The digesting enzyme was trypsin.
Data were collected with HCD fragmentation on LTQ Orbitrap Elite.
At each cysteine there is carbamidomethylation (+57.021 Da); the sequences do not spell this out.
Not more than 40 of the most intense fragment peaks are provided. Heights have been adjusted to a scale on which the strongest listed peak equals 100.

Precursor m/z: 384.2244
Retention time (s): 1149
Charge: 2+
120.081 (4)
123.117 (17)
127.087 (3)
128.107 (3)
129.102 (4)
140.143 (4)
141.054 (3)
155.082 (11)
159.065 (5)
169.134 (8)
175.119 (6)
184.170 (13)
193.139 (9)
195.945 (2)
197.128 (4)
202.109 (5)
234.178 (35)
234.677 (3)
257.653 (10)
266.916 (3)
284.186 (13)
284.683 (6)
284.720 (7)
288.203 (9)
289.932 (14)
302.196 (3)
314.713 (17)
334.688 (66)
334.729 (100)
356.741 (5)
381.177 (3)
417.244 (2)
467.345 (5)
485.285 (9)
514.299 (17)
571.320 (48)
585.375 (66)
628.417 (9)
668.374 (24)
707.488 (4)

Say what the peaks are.
y6++ at 334.688; y5 at 571.320; y6 at 668.374; y4 at 514.299; y4++ at 257.653; y2 at 288.203; a2 at 169.134; y1 at 175.119; b2 at 197.128; int. PGPE at 381.177; y3 at 417.244

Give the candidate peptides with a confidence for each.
{"VPGPELR": "99%"}

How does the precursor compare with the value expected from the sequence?
Theoretical m/z = 384.2241, thus error = +0.7 ppm.

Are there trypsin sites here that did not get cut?
No, none.

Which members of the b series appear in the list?
b2.

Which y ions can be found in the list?
y1, y2, y3, y4, y5 and y6.